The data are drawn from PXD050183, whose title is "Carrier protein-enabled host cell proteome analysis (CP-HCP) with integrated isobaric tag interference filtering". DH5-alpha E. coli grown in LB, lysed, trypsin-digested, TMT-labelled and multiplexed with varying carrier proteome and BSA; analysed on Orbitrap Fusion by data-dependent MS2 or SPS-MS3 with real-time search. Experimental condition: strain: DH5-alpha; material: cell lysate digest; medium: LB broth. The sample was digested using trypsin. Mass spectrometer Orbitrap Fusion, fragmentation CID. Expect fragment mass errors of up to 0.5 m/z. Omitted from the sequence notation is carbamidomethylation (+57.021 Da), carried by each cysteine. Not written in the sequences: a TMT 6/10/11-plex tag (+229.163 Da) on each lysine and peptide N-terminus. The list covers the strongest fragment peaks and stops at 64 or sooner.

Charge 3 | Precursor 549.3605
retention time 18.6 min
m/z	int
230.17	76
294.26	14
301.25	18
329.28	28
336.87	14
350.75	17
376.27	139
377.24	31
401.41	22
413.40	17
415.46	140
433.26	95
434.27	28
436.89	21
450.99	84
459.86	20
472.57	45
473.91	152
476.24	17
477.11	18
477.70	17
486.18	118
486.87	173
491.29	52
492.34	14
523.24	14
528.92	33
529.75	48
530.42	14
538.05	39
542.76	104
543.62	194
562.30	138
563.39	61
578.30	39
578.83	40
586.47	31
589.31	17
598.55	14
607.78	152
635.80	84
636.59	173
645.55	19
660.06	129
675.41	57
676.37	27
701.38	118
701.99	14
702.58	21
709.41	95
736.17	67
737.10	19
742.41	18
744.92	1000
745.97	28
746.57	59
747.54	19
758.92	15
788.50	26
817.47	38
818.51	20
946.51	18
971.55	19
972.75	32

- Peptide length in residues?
  Peptide length = 9 residues.

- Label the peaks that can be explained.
  329.28 (y4-18^2), 376.27 (y1), 377.24 (y1 isotope), 415.46 (b3^2), 450.99 (b4^2), 473.91 (y7^2), 486.18 (b5^2), 491.29 (y2), 492.34 (y2 isotope), 542.76 (b6^2), 543.62 (prec-18^3), 562.30 (y3), 563.39 (y3 isotope), 578.30 (b7^2), 635.80 (b8^2), 675.41 (y4), 676.37 (y4 isotope), 746.57 (y5), 747.54 (y5 isotope), 817.47 (y6), 818.51 (y6 isotope), 946.51 (y7)

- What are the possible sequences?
  KIEAALADK
Confidence in the match: 99%
Could also be: n/a